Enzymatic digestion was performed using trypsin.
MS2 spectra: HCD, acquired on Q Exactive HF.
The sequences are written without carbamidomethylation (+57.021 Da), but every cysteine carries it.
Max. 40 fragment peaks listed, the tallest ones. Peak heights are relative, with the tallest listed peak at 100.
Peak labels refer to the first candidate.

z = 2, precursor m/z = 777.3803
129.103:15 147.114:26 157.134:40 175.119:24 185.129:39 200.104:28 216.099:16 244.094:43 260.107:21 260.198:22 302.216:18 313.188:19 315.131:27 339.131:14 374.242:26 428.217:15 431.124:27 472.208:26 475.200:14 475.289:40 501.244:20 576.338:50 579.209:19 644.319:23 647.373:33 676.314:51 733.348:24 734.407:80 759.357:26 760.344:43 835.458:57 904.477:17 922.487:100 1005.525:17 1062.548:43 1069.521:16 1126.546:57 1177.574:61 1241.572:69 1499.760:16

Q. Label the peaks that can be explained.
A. 147.114 [y1+ +K]; 260.198 [y2+ +L]; 374.242 [y3+ +N]; 475.289 [y4+ +T]; 576.338 [y5+ +T]; 647.373 [y6+ +A]; 734.407 [y7+ +S]; 835.458 [y8+ +T]; 922.487 [y9+ +S]; 1069.521 [y10+ +M[Oxidation]]; 1126.546 [y11+ +G]; 1241.572 [y12+ +D]; 185.129 [b2+ +IA]; 313.188 [b3+ +Q]; 428.217 [b4+ +D]; 129.103 [y1-H2O+]; 904.477 [y9-H2O+]; 1005.525 [y10-CH4SO+]; 1062.548 [y11-CH4SO+]; 1177.574 [y12-CH4SO+]; 676.314 [y13-H2O++]; 157.134 [a2+]; 200.104 [AQ internal]; 216.099 [TN internal]; 244.094 [QD internal]; 315.131 [AQD internal]

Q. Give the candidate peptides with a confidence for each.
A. IAQDGM[Oxidation]STSATTNLK
Conf.: 99%

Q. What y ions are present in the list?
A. y1, y2, y3, y4, y5, y6, y7, y8, y9, y10, y11 and y12.

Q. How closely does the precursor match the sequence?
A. Calculated m/z 777.3774 implies an error of +3.7 ppm.